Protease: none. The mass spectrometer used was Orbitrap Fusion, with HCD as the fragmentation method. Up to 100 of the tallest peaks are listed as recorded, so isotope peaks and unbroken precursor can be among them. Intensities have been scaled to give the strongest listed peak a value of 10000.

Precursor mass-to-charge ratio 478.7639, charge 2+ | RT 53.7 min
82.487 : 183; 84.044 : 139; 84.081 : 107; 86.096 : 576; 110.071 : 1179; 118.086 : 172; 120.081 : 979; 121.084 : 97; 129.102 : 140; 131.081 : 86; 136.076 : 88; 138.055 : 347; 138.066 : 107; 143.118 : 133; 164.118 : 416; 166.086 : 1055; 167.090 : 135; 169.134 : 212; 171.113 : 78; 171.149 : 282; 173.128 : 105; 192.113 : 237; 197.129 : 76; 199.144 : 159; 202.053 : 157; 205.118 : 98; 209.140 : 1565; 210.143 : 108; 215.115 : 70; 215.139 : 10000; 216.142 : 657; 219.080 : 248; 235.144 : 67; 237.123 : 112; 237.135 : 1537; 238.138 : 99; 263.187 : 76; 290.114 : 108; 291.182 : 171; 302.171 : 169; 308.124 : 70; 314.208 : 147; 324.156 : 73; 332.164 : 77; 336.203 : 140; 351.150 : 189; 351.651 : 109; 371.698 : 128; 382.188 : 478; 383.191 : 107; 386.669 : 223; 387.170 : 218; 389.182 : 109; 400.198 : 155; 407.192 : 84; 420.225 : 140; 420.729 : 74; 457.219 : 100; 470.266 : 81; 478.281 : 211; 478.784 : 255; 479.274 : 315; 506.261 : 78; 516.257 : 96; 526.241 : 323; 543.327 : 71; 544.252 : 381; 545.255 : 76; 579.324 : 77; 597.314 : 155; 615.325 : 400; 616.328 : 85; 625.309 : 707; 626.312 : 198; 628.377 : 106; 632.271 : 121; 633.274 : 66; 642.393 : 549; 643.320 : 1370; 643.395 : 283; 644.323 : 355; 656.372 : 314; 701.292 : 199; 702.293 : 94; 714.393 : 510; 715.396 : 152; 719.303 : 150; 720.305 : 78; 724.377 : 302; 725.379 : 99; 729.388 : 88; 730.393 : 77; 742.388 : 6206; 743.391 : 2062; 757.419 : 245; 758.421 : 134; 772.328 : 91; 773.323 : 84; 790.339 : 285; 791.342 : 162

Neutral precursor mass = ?
The value is 955.513 Da, the product of (m/z − 1.00728) and 2.

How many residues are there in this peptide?
The peptide is 9 residues long.

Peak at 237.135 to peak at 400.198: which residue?
Gap of 163.063 observed, consistent with residue mass 163.063 for tyrosine (Y).

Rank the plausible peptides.
HVYGSVVPV (0.99)

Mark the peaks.
imm(H)	110.071
y1	118.086
imm(Y)	136.076
int. VV-CO	171.149
y2-H2O	197.129
int. VV	199.144
a2	209.140
a2 isotope	210.143
y2	215.139
y2 isotope	216.142
b2	237.135
b2 isotope	238.138
int. YGS-H2O	290.114
int. YGS	308.124
y3	314.208
b7++	371.698
b3-H2O	382.188
b3-H2O isotope	383.191
b3	400.198
int. VYGS	407.192
b8++	420.225
b8++ isotope	420.729
b4	457.219
a5	516.257
b5-H2O	526.241
b5	544.252
b5 isotope	545.255
a6	615.325
a6 isotope	616.328
b6-H2O	625.309
b6-H2O isotope	626.312
b6	643.320
b6 isotope	644.323
a7	714.393
a7 isotope	715.396
b7-H2O	724.377
b7-H2O isotope	725.379
b7	742.388
b7 isotope	743.391

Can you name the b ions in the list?
b2, b3, b4, b5, b6, b7 and b8.